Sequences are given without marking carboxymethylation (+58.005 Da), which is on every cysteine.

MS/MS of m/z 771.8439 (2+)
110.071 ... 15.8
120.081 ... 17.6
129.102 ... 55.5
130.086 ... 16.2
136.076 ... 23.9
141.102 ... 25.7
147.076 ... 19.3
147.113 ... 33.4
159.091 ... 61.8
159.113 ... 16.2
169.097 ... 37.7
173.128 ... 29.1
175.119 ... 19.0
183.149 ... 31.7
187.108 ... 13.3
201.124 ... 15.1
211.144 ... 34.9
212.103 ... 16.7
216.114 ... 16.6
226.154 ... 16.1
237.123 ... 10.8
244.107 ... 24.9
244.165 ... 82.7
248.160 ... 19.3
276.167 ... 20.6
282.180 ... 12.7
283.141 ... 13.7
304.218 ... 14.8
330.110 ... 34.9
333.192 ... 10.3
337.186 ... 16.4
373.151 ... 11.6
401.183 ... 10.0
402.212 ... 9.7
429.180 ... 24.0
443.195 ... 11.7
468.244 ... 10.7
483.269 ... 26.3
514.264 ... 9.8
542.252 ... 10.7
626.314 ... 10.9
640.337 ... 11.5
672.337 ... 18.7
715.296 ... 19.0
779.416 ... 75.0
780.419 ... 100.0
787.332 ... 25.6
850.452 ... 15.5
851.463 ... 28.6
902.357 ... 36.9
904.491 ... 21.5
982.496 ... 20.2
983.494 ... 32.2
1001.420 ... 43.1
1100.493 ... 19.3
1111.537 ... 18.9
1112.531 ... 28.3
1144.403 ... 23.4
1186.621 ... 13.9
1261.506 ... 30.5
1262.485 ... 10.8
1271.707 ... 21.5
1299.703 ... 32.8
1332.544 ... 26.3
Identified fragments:
m/z 147.113: y1 +K
m/z 248.160: y2 +T
m/z 468.244: y4 +GY
m/z 626.314: y6 +GT
m/z 787.332: y7 +C
m/z 902.357: y8 +D
m/z 1001.420: y9 +V
m/z 1100.493: y10 +V
m/z 1261.506: y11 +C
m/z 1332.544: y12 +A
m/z 715.296: y13 2+ +P
m/z 211.144: b2 +LP
m/z 282.180: b3 +A
m/z 443.195: b4 +C
m/z 129.102: y1-H2O
m/z 130.086: y1-NH3
m/z 183.149: a2
m/z 330.110: internal-PAC
m/z 429.180: internal-PACV
m/z 136.076: immonium Y
Likeliest peptide: LPACVVDCGTGYTK
Confidence in the match: near certain
Runners-up: -
PTMs: only the fixed ones
Chemical formula: C65H103N15O24S2
Theoretical neutral mass: 1541.6742 Da
Share of listed intensity explained: 33%
Bond coverage: 11 of 13
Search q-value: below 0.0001
Precursor neutral mass: 1541.673 Da

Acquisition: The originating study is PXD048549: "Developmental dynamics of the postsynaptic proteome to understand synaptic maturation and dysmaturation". The study's record names Callithrix jacchus and Mus musculus. Sample details: health: normal; time: adult; extract: postsynaptic density fraction. Peptides were generated by digestion with trypsin. Peptides were fragmented with HCD and the spectra were recorded on Q Exactive HF-X.